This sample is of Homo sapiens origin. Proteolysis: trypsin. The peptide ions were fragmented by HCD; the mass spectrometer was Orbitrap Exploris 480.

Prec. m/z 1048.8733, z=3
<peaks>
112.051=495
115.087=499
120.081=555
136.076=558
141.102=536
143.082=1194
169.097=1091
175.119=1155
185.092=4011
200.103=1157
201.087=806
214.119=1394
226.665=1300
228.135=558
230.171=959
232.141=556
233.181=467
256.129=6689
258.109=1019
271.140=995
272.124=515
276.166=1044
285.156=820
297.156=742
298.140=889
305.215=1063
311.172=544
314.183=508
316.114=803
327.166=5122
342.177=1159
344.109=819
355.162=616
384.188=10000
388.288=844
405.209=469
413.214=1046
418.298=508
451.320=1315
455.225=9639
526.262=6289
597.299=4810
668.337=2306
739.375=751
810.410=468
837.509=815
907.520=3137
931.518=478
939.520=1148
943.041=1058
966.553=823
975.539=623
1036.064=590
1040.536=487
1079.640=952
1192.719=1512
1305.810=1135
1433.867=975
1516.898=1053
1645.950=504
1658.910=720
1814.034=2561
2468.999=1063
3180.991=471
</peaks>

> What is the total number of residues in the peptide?
30 residues in total.

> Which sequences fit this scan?
(ac)-AAAAGAAAAAAAEGEAPAEM(ox)GALLLEK(tmtpro)ETR - 99%

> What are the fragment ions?
- b5, 384.188
- b6, 455.225
- b3, 256.129
- b7, 526.262
- b4, 327.166
- b8, 597.299
- b2, 185.092
- y14-CH4SO^2, 907.520
- y14-CH4SO, 1814.034
- b9, 668.337
- y7, 1192.719
- int(AAA), 214.119
- int(AA), 143.082
- int(AAG), 200.103
- y1, 175.119
- y14^2, 939.520
- y8, 1305.810
- int(AP), 169.097
- whole tag, 305.215
- y11-CH4SO, 1516.898
- y2, 276.166
- int(AEG), 258.109
- int(AAAG), 271.140
- y10, 1433.867
- y6, 1079.640
- int(EAP), 298.140
- y5, 966.553
- int(AAAA), 285.156
- y4, 837.509
- int(AE), 201.087
- int(EGE), 316.114
- b10, 739.375
- int(GEAP), 355.162
- a3, 228.135
- int(AP-CO), 141.102
- int(AAE), 272.124
- y12-CH4SO, 1645.950
- int(AA-CO), 115.087
- y3, 405.209
- b11, 810.410

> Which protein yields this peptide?
Histone-lysine N-methyltransferase EHMT2 (EHMT2, Q96KQ7), residues 2 to 31.

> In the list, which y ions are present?
y1, y2, y3, y4, y5, y6, y7, y8, y10 and y14.

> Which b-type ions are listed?
b2, b3, b4, b5, b6, b7, b8, b9, b10 and b11.